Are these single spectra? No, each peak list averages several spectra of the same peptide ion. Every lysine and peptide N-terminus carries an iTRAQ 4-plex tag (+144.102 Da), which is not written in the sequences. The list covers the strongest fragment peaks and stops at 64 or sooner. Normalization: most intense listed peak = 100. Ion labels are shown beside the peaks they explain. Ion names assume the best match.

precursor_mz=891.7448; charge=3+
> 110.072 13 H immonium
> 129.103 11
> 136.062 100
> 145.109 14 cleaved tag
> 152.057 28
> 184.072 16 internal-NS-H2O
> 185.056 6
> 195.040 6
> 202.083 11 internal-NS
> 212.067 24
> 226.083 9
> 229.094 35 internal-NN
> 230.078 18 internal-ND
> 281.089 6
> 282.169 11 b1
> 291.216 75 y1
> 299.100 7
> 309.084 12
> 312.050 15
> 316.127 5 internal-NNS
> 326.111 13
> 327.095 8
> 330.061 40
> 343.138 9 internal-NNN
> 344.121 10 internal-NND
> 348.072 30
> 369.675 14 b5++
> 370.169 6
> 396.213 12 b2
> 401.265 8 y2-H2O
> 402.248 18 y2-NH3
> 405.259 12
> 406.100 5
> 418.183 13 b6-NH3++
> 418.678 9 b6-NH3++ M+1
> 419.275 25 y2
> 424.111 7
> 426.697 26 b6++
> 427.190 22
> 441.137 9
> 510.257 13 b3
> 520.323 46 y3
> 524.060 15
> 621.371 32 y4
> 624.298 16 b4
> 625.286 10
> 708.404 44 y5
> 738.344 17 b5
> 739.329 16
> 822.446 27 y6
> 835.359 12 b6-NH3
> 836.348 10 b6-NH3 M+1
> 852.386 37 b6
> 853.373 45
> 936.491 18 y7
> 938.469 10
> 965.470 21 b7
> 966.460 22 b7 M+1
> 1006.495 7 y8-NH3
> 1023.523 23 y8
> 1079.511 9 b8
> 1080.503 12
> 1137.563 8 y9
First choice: HNNNNNINNNDNNSNNSTTQK
P(correct): 0.99
Modified residues: only the fixed ones; Matched intensity: 59%; Bonds covered: 17 of 20; Residues whose order the peaks leave open: N9-N12

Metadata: The sample was sourced from Plasmodium falciparum. Frag. method: HCD.